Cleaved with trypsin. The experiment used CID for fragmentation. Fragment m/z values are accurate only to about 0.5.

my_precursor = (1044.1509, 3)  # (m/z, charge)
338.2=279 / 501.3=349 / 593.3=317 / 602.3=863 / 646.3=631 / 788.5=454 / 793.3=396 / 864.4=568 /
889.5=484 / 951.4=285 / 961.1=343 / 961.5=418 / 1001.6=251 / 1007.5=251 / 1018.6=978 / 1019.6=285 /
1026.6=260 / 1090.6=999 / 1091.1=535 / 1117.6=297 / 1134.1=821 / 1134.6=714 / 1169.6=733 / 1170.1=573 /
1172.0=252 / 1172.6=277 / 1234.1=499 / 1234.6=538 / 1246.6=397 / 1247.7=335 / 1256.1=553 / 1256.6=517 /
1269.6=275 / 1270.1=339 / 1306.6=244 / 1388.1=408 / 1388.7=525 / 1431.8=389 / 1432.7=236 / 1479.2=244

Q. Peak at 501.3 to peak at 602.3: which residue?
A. Here the gap is 101.0, a match for threonine (T) with its residue mass of 101.0.

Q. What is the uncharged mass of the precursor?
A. 3129.431 Da, obtained as 3 × (m/z − 1.00728).

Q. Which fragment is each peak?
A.
m/z 338.2: y2
m/z 501.3: y3
m/z 593.3: b6
m/z 602.3: y4
m/z 646.3: b7-H2O
m/z 788.5: y6
m/z 793.3: b8
m/z 864.4: b9
m/z 889.5: y7
m/z 951.4: b10
m/z 961.1: y14²⁺
m/z 1007.5: b18²⁺
m/z 1018.6: y8
m/z 1019.6: y8 iso1
m/z 1090.6: y17²⁺
m/z 1117.6: y9
m/z 1134.1: y18²⁺
m/z 1169.6: y19²⁺
m/z 1172.0: b21²⁺
m/z 1234.1: y20²⁺
m/z 1246.6: y10
m/z 1247.7: y10 iso1
m/z 1269.6: y21²⁺
m/z 1306.6: b24-H2O²⁺
m/z 1388.1: b25-H2O²⁺
m/z 1431.8: y12
m/z 1432.7: y12 iso1
m/z 1479.2: b26²⁺

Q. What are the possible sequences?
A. (+42.01)-SGSM(+15.99)ATAEASGSDGK(+304.21)GQEVETSVTYYR (confidence 99%)

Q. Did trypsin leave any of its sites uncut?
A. The peptide has 1, after K15.

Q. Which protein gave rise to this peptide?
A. Cytochrome b5 type B (CYB5B, O43169), residues 2 to 28.